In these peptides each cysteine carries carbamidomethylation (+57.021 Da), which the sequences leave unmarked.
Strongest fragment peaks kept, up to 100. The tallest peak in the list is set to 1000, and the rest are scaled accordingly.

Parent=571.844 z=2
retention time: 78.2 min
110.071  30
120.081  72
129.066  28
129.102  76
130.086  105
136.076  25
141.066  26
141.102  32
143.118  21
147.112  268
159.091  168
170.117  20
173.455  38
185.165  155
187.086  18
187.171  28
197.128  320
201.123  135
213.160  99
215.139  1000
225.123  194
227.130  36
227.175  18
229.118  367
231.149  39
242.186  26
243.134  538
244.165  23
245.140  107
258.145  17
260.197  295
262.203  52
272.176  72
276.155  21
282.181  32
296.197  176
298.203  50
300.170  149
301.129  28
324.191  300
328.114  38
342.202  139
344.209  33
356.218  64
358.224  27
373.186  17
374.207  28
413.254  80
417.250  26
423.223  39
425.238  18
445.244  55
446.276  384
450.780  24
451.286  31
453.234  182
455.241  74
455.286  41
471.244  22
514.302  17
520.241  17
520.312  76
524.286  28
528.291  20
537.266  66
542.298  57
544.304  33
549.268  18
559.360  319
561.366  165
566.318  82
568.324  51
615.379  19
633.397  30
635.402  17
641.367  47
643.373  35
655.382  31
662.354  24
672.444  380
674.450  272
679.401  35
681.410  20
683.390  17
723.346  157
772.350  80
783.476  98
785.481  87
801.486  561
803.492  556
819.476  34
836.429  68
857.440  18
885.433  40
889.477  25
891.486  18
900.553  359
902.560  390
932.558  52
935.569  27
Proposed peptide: ELVELLWLK
Estimated probability: 99%
Next best: n/a
Mods: none
Calculated monoisotopic mass: 1141.6747 Da
Intensity explained: 62%
Bonds covered: 7 of 8
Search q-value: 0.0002
Order taken from the database: E1-L2
Identified fragments: 147.112 y1 +K; 260.197 y2 +L; 446.276 y3 +W; 559.360 y4 +L; 672.444 y5 +L; 801.486 y6 +E; 900.553 y7 +V; 450.780 y7++; 243.134 b2 +EL; 342.202 b3 +V; 471.244 b4 +E; 129.102 y1-H2O; 130.086 y1-NH3; 242.186 y2-H2O; 783.476 y6-H2O; 225.123 b2-H2O; 324.191 b3-H2O; 453.234 b4-H2O; 566.318 b5-H2O; 679.401 b6-H2O; 215.139 a2; 185.165 internal LV-CO; 201.123 internal VE-CO; 213.160 internal LV; 227.175 internal LL; 229.118 internal VE; 272.176 internal LW-CO; 300.170 internal LW; 356.218 internal ELL; 413.254 internal LLW; 455.286 internal LVEL; 542.298 internal ELLW; 159.091 imm. W

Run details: Species sampled: Escherichia coli. Experimental condition: material: cells; medium: M9 minimal medium with glucose; extract: TCA-acetone protein extract, FASP tryptic digest; treatment: 13C-glucose labelling; dose: 5% 13C atom abundance. Peptides were produced with trypsin as the protease. MS/MS on Orbitrap Fusion, fragmentation by HCD.